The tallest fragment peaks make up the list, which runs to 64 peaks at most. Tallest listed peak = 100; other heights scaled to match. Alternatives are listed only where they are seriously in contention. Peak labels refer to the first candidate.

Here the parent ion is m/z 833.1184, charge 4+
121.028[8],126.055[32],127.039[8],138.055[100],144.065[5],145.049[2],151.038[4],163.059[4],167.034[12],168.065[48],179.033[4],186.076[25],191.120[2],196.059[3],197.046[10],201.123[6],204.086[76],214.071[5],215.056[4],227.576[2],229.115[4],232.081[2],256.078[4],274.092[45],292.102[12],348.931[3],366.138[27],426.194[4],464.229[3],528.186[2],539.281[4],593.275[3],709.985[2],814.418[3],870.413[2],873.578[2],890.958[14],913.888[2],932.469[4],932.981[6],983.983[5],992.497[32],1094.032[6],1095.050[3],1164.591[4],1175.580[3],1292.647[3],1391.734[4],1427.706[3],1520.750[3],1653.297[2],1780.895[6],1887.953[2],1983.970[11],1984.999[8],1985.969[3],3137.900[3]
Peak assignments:
ion	m/z
b2	229.115
b10	1164.591
b11	1292.647
b12	1391.734
b13	1520.750
b4-H2O	426.194
b5-H2O	539.281
a2	201.123
HexNAc fragment	138.055
HexNAc fragment	144.065
HexNAc-2H2O	168.065
HexNAc-H2O	186.076
HexNAc	204.086
NeuAc-H2O	274.092
NeuAc	292.102
HexHexNAc	366.138
Hex2HexNAc	528.186
Y0++	890.958
Y1++	992.497
Y2++	1094.032
Y0	1780.895
Y1	1983.970
Proposed peptides:
1. DLQSLEDILHQVEN[+1548.5448]K | good
Modified residues: an N-glycan of composition HexNAc3Hex4NeuAc1 on N14
Chemical formula: C135H221N25O71
Monoisotopic mass: 3328.4451 Da
Matched intensity: 72%
Neutral mass: 3328.444 Da
Order taken from the database: D1-L2, Q3-H10, N14-K15

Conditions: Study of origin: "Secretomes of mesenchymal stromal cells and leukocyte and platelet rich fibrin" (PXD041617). The sample was taken from Homo sapiens. The sample: material: L-PRF conditioned medium; extract: conditioned medium, 3 kDa ultrafiltration. Digest: trypsin. Fragmentation was carried out by HCD, with LTQ Orbitrap Elite as the instrument.